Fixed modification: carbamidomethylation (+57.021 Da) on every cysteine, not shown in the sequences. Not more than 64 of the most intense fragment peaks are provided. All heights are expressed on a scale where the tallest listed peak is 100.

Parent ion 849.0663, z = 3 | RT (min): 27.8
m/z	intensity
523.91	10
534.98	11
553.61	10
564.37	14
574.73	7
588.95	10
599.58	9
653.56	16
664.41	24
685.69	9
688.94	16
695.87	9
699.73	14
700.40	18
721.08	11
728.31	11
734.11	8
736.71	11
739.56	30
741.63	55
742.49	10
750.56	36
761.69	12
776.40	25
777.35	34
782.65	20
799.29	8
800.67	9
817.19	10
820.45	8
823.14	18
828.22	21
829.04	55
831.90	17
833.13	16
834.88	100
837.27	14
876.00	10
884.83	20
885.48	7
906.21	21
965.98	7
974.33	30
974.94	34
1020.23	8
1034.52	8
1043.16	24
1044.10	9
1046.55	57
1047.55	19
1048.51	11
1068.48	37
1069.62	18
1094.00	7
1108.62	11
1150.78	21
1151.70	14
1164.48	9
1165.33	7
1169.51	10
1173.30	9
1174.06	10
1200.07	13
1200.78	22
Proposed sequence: SIEMHHEQLAEATPGDNVGFNVK with a sodium ion in place of a proton (+21.982 Da); the site is not settled (90%)
Annotation: y10(2+) at 534.98; y5 at 564.37; b10(2+) at 588.95; b11(2+) at 653.56; y13(2+) at 685.69; b12(2+) at 688.94; y14(2+) at 721.08; b13(2+) or y20(3+) at 739.56; y7 or y15(2+) at 777.35; y22(3+) at 820.45; b16(2+) at 884.83; y17(2+) at 906.21; y18(2+) at 974.94; b19(2+) at 1020.23; y19(2+) at 1043.16; y10 at 1068.48; y10+i at 1069.62; y20(2+) at 1108.62; b21(2+) at 1150.78; y11 at 1169.51; y21(2+) at 1173.30; b22(2+) at 1200.07

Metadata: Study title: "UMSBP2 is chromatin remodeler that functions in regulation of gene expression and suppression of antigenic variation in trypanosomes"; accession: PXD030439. Sample source (organism): Trypanosoma brucei. The study examines whether the Trypanosoma brucei zinc-finger protein UMSBP2 acts as a chromatin remodeler. Proteins binding UMSBP2 were captured from cell lysate on an affinity column carrying UMSBP2, eluted with high salt, separated by SDS-PAGE, and gel bands were identified by LC-MS/MS. Recorded for this sample: material: cell lysate; treatment: affinity pull-down with TbUMSBP2 bait; extract: high-salt eluate, SDS-PAGE gel band, tryptic digest. The protease here was trypsin. The mass spectrometer used was LTQ Orbitrap, with CID as the fragmentation method. Fragments were measured at unit resolution, so match them within 0.5 m/z.